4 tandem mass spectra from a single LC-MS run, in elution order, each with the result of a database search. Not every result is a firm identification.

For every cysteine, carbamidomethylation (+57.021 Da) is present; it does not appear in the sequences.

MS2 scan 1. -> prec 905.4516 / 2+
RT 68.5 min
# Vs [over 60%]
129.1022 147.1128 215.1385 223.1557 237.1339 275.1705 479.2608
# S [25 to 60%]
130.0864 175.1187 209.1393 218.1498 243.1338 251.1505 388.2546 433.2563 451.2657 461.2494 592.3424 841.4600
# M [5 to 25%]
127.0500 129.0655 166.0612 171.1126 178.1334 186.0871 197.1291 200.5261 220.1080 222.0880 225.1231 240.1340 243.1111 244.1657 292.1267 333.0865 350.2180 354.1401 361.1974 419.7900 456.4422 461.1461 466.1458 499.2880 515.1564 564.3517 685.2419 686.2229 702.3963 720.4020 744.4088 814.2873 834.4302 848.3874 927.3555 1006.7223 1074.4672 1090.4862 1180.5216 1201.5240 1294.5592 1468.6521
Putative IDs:
1. EIVHIQGGQCGN(+0.98)QIGAK [tentative]
2. EIVHIQGGQCGNQ(+0.98)IGAK [doubtful]
Interpreted peaks (best match):
internal GA	129.0655
y1-H2O	129.1022
y1-NH3	130.0864
y1	147.1128
internal IG	171.1126
internal QG	186.0871
internal VH-CO	209.1393
a2	215.1385
y2	218.1498
internal HI-CO	223.1557
b2-H2O	225.1231
internal VH	237.1339
b2	243.1338
internal HI	251.1505
y3	275.1705
internal CGN(+0.98)	333.0865
internal IVH	350.2180
y4	388.2546
a4	451.2657
internal QCGN(+0.98)	461.1461
b4-H2O	461.2494
b4	479.2608
y5-NH3	499.2880
a5	564.3517
b5	592.3424
b6-H2O	702.3963
b6	720.4020
y8	848.3874
y11	1090.4862
y12-NH3	1201.5240

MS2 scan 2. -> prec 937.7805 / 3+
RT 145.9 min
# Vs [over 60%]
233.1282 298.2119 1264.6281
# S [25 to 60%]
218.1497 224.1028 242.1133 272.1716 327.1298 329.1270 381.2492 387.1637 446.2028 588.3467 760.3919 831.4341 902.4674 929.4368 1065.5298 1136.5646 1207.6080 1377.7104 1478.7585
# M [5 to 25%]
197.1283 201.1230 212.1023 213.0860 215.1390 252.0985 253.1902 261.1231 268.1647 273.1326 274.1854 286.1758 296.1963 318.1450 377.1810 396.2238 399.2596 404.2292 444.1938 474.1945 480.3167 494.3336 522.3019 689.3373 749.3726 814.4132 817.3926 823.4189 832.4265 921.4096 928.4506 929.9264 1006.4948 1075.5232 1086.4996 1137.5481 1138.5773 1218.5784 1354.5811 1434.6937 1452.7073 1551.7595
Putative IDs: no peptide assigned

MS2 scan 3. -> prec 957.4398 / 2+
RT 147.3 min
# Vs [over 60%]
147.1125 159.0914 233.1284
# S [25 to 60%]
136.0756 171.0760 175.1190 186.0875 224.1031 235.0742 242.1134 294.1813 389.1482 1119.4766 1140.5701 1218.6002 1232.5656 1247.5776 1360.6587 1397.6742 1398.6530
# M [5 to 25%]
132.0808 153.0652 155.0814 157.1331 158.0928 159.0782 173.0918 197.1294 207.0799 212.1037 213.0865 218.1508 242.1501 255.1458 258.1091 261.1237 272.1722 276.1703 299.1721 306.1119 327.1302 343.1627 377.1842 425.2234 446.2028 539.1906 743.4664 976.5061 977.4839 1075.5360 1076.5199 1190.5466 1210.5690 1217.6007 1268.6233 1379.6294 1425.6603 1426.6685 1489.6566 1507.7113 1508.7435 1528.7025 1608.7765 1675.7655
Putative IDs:
1. M(+15.99)SATFIGNSTAIQEMFK and a sodium ion in place of a proton (+21.982 Da), position not fixed by the fragments [fairly confident]
Interpreted peaks:
y1	147.1125
b2-CH4SO	171.0760
a2	207.0799
b2	235.0742
b3-CH4SO	242.1134
y2-H2O	276.1703
y2	294.1813
b3	306.1119
b4-CH4SO	343.1627
b4-H2O	389.1482
y3	425.2234
y9	1076.5199
y10	1190.5466
b12	1210.5690
y11	1247.5776
y12	1360.6587
b14-CH4SO	1425.6603
b14-CH4SO isotope	1426.6685
b14	1489.6566
y13	1507.7113
y14	1608.7765

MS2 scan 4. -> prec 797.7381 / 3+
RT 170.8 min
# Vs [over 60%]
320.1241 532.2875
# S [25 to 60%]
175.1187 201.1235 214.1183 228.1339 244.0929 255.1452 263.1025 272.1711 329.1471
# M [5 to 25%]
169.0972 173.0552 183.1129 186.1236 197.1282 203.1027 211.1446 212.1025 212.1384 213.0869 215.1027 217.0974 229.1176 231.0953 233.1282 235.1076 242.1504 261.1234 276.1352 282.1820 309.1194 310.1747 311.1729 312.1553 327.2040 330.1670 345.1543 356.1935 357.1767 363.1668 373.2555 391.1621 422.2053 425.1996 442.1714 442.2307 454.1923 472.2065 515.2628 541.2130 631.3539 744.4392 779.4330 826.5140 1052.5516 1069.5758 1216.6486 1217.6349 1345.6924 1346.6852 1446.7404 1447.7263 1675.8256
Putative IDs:
1. FDGALNVDITEFQT(-18.01)NLVPYPR [fairly confident]
Matched intensity: 78%
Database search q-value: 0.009
Interpreted peaks:
internal DG	173.0552
y1	175.1187
internal NV-CO	186.1236
internal VP	197.1282
internal DI-CO	201.1235
internal TE-CO	203.1027
internal QT(-18.01)	212.1025
internal TE-H2O	213.0869
internal NV	214.1183
internal VD	215.1027
internal LN	228.1339
internal DI	229.1176
internal TE	231.0953
internal PY-CO	233.1282
a2	235.1076
internal GAL	242.1504
internal DGA	244.0929
y2-NH3	255.1452
internal PY	261.1234
b2	263.1025
y2	272.1711
internal FQ	276.1352
internal T(-18.01)NL	311.1729
internal DIT-H2O	312.1553
b3	320.1241
internal LNV	327.2040
internal NVD	329.1471
internal DIT	330.1670
internal GALN	356.1935
internal DGAL	357.1767
a4	363.1668
b4	391.1621
internal LNVD	442.2307
y4-NH3	515.2628
y4	532.2875
y5	631.3539
y6	744.4392
y9-NH3	1052.5516
y9	1069.5758
y10	1216.6486
y11	1345.6924
y11 isotope	1346.6852
y12	1446.7404

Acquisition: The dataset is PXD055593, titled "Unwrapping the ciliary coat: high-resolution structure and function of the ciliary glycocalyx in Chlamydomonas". Taxon: Chlamydomonas reinhardtii. Sample conditions: strain: M32; genotype: wild type; material: isolated cilia. Protease: trypsin. Which instrument and fragmentation? Q Exactive HF and HCD.